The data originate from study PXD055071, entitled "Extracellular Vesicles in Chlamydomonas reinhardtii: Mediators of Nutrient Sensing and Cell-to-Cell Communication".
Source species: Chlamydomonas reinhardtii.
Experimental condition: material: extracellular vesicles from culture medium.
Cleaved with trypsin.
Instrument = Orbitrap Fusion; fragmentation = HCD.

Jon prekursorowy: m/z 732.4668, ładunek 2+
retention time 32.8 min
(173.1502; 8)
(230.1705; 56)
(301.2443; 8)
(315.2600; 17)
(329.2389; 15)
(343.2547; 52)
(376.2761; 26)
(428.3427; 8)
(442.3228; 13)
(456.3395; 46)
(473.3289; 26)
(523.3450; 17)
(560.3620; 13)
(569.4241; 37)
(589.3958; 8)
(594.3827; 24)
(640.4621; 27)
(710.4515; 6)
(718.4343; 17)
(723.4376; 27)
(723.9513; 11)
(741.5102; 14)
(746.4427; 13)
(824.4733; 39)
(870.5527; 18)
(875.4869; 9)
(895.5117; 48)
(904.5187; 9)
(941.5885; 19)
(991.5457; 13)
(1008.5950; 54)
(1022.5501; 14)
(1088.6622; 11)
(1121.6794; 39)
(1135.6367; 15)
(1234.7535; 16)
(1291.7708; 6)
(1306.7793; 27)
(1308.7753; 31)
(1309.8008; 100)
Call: (tmt)-LILATEAFK(tmt) (0.99)
Chemical formula: C64[13C]8H120N12[15N]2O17
Precursor error: +1.7 ppm
Backbone bonds with an ion: 8 of 8
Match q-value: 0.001
From protein: Biotin carboxylase (CHLRE_08g359350v5, A0A2K3DGE7)
Residues: 465-473
Protein's organism: Chlamydomonas reinhardtii
Precursor neutral mass: 1462.919 Da
Order not fixed by the main ion series: none
Marked peaks:
376.2761: y1 +K(tmt)
523.3450: y2 +F
594.3827: y3 +A
824.4733: y5 +TE
895.5117: y6 +A
1008.5950: y7 +L
1121.6794: y8 +I
343.2547: b1 +(tmt)-L
456.3395: b2 +I
569.4241: b3 +L
640.4621: b4 +A
741.5102: b5 +T
870.5527: b6 +E
941.5885: b7 +A
1088.6622: b8 +F
315.2600: a1
428.3427: a2
723.9513: p-NH3^2
230.1705: whole tag